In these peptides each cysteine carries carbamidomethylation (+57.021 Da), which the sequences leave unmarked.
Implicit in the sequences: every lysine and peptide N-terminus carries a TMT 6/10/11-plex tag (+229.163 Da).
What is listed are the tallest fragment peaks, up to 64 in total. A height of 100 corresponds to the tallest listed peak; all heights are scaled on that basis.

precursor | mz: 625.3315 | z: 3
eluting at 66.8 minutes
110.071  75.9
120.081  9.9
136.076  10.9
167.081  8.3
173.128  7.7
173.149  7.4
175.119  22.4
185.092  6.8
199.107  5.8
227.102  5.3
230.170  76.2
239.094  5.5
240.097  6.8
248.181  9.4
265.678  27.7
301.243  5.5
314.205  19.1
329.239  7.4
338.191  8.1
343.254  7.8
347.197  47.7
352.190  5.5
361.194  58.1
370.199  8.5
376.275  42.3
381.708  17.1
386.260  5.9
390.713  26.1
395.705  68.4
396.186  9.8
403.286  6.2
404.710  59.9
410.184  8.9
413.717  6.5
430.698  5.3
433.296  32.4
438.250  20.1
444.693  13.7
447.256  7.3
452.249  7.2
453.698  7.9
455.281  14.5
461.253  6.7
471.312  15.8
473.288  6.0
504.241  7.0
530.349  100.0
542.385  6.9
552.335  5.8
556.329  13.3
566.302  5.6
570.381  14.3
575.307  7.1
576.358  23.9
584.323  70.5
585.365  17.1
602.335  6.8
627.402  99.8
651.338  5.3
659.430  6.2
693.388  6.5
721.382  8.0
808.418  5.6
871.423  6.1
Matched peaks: y1 +K (376.28), y2 +G (433.30), y3 +P (530.35), y3^2 (265.68), y4 +P (627.40), y4^2 (314.21), b1 +V (329.24), b2 +G (386.26), b5^2 +S[Phospho]EH (410.18), b6^2 +S (453.70), b3-H3PO4 (455.28), b4-H3PO4 (584.32), b5-H3PO4 (721.38), b5-H3PO4^2 (361.19), b6-H3PO4 (808.42), b6-H3PO4^2 (404.71), b6-H2O^2 (444.69), b7-H3PO4^2 (461.25), b9-H3PO4^2 (575.31), a1 (301.24), imm. H (110.07), whole tag (230.17)
Peptide: VGS[Phospho]EHSLLDPPGK 70% or VGSEHS[Phospho]LLDPPGK 30%
The site of the modification is ambiguous.
From protein: Erbin (ERBIN, Q96RT1)
Location: 1177-1189
Organism: Homo sapiens
Observed mass: 1872.973 Da

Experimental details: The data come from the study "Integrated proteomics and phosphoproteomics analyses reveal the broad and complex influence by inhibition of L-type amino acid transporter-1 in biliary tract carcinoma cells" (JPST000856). The analysed material came from Homo sapiens. Experimental condition: strain: HuCCT1; material: biliary tract cancer cells; extract: IMAC phosphopeptide enrichment. Digest: trypsin. The measurements were made on Q Exactive.